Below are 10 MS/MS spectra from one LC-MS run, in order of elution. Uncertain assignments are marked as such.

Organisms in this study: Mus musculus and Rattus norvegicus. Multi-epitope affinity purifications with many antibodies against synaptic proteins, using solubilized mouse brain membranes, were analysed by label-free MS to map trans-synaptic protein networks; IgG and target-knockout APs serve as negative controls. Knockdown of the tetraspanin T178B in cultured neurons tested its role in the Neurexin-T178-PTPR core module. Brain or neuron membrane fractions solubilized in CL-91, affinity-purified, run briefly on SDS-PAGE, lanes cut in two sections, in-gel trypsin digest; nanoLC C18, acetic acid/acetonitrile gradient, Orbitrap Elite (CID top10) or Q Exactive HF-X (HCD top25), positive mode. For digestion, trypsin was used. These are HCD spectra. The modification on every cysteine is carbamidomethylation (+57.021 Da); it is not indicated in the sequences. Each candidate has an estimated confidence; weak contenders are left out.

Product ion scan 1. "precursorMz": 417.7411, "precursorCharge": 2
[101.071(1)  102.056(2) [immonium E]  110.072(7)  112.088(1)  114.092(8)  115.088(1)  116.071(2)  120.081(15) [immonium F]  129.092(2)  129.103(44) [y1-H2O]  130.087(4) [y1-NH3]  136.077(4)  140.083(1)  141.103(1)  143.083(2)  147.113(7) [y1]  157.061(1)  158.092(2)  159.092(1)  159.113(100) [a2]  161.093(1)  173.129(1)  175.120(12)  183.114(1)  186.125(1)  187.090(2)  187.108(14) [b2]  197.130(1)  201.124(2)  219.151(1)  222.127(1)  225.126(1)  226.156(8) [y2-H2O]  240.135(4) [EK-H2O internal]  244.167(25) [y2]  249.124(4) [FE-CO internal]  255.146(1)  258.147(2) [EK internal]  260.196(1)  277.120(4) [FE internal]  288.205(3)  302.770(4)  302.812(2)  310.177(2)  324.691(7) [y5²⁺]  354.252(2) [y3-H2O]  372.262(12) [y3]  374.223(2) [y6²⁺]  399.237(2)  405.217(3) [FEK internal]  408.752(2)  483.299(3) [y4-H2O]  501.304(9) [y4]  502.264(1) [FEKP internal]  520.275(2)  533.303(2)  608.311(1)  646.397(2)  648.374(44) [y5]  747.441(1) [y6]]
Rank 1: SVFEKPK
ID confidence: 99%
Theoretical neutral mass: 833.4647 Da; Precursor neutral mass: 833.468 Da; Order taken from the database: none

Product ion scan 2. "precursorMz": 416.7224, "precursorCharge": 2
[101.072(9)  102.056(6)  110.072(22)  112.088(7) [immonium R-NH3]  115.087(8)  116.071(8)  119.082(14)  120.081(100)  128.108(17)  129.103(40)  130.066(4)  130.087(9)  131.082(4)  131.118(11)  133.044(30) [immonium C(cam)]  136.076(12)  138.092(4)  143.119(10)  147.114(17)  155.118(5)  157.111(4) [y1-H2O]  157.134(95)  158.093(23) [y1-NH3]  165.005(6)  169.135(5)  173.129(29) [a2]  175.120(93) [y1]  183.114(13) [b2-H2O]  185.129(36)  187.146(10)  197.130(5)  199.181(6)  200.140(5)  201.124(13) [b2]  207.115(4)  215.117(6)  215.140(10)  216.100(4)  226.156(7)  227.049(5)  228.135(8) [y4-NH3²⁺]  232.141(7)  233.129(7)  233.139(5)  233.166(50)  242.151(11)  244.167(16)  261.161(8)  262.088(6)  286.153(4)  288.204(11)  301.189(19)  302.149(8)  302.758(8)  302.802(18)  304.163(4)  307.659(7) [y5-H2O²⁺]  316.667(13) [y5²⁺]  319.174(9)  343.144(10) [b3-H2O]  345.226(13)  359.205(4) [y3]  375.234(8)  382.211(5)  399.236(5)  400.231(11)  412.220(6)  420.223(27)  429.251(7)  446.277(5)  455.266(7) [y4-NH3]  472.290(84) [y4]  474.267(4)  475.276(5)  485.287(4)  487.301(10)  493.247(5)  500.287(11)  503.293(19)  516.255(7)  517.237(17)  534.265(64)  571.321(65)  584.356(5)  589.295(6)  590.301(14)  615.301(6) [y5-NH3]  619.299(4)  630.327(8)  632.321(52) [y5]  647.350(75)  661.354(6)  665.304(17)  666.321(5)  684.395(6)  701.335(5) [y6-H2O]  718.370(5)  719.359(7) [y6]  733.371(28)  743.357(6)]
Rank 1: LSCLPSR
ID confidence: 85%
Other possibilities: other, probability 15%
Theoretical neutral mass: 831.4273 Da; Precursor neutral mass: 831.430 Da; Order taken from the database: P5-S6

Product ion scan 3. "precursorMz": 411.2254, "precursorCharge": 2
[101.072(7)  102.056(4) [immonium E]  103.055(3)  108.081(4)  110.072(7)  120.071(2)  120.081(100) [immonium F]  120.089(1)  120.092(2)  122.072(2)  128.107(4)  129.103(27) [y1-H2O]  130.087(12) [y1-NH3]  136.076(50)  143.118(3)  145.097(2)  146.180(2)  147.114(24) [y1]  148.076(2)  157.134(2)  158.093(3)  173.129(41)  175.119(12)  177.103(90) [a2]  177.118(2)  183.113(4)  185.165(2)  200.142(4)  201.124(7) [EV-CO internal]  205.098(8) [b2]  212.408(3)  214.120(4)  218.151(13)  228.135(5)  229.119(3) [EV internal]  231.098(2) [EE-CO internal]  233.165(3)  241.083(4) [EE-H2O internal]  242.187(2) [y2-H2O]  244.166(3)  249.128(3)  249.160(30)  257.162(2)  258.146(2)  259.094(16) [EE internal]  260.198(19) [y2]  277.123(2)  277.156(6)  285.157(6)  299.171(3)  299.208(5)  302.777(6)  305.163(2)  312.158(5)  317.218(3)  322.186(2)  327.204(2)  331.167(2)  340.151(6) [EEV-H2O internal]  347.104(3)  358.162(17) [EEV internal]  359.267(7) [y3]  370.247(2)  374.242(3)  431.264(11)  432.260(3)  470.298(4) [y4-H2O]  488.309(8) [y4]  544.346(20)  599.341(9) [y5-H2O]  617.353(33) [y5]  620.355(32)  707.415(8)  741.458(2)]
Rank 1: GFEEVIK
ID confidence: 90%
Theoretical neutral mass: 820.4331 Da; Protein: Mitochondrial import receptor subunit TOM70 (Tomm70, Q75Q39); Taxon: Rattus norvegicus; Precursor neutral mass: 820.436 Da; Order taken from the database: G1-F2

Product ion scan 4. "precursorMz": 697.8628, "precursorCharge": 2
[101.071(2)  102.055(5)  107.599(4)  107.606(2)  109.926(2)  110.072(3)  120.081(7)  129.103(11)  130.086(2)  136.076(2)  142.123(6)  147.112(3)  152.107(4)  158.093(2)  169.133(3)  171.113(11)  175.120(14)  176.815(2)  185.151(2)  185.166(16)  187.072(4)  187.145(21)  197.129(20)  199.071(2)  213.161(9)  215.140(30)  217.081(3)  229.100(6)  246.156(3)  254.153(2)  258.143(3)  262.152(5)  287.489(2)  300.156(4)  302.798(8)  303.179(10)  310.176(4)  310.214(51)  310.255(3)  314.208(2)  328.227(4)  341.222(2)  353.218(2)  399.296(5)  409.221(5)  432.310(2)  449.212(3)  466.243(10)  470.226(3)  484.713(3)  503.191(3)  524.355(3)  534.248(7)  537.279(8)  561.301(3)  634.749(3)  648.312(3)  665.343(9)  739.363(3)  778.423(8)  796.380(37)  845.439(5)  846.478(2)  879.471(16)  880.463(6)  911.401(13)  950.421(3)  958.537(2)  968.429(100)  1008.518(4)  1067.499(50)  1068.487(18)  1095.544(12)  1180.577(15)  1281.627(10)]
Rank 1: none found
Precursor neutral mass: 1393.711 Da

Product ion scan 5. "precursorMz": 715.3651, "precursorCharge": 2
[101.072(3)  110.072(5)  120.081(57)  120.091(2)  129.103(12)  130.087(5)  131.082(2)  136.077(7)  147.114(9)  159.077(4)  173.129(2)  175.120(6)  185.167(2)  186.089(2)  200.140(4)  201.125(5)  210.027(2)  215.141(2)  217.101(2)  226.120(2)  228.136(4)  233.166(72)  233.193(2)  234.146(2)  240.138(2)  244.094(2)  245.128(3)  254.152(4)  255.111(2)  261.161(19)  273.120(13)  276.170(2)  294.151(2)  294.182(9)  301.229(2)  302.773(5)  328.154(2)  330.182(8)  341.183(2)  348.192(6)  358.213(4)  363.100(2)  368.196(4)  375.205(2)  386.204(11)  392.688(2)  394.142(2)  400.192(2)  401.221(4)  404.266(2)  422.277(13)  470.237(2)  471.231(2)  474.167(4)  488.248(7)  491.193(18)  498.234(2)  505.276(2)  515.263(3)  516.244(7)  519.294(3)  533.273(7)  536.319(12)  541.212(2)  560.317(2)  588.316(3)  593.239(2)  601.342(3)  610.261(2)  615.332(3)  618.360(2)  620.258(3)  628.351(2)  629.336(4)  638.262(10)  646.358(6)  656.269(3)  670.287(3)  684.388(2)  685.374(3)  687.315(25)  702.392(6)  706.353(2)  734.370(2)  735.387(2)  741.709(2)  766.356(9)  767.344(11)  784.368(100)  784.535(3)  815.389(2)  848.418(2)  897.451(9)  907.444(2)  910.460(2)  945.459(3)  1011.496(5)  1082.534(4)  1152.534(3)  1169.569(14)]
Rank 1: unknown
Precursor neutral mass: 1428.716 Da

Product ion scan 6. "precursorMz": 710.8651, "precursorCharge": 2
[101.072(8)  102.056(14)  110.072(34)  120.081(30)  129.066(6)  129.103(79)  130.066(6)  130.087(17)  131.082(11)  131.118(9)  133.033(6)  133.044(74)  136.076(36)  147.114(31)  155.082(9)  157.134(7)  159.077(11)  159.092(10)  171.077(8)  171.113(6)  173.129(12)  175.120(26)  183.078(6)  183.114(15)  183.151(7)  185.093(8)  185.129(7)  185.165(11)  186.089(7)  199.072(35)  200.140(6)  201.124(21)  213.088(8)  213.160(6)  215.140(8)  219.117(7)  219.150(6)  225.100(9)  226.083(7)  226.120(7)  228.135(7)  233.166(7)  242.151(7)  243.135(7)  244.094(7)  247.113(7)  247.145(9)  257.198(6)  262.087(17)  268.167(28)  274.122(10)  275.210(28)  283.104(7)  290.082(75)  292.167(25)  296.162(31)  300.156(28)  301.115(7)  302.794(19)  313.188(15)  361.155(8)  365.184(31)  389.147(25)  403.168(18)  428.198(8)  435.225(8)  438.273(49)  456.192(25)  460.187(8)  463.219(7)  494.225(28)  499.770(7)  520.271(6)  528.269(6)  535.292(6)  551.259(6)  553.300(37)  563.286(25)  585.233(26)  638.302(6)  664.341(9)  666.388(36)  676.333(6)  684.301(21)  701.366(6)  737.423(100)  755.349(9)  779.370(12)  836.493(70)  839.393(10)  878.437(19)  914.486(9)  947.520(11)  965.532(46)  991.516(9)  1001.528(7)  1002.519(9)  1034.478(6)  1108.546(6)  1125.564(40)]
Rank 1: unassigned
Precursor neutral mass: 1419.716 Da

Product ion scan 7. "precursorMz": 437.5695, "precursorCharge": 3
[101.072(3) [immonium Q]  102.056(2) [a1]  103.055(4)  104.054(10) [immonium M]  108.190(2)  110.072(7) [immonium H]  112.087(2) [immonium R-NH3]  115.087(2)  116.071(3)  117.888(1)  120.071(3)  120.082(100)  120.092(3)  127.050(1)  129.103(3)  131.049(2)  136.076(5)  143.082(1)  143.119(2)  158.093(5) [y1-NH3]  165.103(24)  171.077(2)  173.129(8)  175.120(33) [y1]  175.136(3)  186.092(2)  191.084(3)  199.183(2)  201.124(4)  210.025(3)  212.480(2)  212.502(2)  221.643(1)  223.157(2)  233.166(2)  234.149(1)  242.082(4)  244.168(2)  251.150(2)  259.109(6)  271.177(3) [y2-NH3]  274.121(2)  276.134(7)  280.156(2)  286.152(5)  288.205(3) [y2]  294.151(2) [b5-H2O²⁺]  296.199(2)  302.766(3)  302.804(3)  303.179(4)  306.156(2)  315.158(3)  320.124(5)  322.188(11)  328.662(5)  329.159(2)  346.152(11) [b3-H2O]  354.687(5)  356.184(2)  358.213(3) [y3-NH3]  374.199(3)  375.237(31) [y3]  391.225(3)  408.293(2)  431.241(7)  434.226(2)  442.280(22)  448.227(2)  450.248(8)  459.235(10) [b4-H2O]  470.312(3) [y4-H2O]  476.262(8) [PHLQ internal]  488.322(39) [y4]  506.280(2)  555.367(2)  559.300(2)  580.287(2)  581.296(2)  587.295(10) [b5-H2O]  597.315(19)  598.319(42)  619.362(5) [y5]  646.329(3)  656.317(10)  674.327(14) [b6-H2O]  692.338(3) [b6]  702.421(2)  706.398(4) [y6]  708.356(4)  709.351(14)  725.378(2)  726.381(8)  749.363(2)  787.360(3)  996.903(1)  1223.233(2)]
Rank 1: EPHLQSMLSLR
ID confidence: 98%
Theoretical neutral mass: 1309.6813 Da; Precursor neutral mass: 1309.687 Da; Order taken from the database: E1-Q5

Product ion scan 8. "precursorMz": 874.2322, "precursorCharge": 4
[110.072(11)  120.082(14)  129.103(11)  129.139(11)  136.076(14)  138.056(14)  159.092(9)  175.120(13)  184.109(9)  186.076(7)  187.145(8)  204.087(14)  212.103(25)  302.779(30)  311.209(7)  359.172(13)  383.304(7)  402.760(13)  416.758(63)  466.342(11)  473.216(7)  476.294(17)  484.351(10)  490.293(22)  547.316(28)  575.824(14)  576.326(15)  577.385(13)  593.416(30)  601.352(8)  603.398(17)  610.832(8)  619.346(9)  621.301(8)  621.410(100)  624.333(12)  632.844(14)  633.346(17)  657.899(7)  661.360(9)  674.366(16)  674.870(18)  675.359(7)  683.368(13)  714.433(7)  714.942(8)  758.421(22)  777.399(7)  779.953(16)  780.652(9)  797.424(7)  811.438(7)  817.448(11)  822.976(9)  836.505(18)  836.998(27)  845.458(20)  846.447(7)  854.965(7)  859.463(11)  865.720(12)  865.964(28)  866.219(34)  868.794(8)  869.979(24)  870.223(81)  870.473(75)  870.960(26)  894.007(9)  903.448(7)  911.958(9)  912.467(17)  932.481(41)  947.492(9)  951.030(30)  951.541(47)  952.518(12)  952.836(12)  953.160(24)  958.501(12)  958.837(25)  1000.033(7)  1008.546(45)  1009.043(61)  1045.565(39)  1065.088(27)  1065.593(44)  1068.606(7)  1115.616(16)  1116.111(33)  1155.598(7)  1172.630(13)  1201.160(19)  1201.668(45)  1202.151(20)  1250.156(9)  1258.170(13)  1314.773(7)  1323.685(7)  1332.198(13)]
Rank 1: no confident match
Precursor neutral mass: 3492.900 Da

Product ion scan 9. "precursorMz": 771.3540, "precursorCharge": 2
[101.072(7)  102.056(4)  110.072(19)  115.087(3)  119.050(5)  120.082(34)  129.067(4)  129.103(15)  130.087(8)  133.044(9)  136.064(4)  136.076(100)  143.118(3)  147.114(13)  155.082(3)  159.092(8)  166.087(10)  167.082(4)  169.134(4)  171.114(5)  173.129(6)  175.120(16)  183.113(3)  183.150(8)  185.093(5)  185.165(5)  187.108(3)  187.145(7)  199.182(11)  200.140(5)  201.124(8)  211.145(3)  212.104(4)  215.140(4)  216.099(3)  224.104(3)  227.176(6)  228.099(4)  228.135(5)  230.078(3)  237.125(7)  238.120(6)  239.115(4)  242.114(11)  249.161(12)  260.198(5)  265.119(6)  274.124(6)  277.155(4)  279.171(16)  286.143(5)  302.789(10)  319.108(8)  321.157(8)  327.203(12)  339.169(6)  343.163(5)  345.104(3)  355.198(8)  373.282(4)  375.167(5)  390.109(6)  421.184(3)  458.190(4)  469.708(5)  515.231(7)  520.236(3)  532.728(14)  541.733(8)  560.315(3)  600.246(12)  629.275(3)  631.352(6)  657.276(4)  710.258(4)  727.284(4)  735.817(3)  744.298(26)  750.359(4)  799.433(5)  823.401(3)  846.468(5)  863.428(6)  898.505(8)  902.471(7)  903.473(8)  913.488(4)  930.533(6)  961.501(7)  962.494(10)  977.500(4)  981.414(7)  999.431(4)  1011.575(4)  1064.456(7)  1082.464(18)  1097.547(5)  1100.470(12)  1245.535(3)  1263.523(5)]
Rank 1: no confident match
Precursor neutral mass: 1540.693 Da

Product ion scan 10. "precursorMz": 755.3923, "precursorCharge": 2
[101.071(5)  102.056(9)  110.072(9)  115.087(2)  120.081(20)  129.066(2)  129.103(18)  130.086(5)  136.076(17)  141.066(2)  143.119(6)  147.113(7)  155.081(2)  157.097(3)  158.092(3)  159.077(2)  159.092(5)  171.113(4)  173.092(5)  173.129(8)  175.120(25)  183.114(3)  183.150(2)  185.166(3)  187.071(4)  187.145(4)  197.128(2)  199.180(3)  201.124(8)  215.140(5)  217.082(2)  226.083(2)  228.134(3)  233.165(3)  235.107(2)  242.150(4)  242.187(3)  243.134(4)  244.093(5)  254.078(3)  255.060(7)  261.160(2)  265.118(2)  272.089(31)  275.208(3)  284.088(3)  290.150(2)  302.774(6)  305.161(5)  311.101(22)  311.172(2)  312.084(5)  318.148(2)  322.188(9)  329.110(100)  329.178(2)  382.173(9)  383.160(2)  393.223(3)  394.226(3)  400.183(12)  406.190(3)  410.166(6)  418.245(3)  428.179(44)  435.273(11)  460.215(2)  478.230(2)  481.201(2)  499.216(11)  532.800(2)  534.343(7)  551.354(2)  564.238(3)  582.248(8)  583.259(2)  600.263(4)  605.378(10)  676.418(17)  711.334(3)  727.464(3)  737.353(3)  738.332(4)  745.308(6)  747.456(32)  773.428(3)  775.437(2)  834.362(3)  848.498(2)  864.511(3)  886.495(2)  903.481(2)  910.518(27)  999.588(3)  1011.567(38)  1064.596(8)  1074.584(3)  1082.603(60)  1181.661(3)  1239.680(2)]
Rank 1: no confident match
Precursor neutral mass: 1508.770 Da